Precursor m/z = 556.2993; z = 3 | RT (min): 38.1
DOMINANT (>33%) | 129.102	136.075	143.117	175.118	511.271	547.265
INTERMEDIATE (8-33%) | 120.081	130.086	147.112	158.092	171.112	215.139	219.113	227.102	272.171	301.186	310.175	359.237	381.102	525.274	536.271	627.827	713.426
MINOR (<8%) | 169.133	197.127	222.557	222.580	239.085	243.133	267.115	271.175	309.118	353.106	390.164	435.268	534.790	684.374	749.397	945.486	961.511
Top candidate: GIELAVRPHSAPEYK - 90%
Elemental formula: C75H119N21O22
Error: -4.7 ppm
Source protein: Zinc phosphodiesterase ELAC protein 2 (Elac2, Q80Y81)
Taxon: Mus musculus
Measured neutral mass: 1665.876 Da
Residues the ladder does not order: G1-I2, A5-A11, P12-E13
Explained peaks:
m/z 129.10: y(1)-H2O
m/z 130.09: y(1)-NH3
m/z 136.08: immonium Y
m/z 143.12: a(2)
m/z 147.11: y(1)
m/z 171.11: b(2)
m/z 310.18: y(2)
m/z 390.16: PEY internal
m/z 536.27: y(4)
m/z 627.83: y(11)²⁺
m/z 684.37: y(12)²⁺

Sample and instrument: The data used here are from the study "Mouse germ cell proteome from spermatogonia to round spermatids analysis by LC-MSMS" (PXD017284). Species: Mus musculus. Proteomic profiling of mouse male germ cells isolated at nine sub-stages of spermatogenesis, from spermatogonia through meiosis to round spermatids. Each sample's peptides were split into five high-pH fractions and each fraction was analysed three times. Protease used: trypsin. Peptides were fragmented with HCD and the spectra were recorded on Q Exactive HF.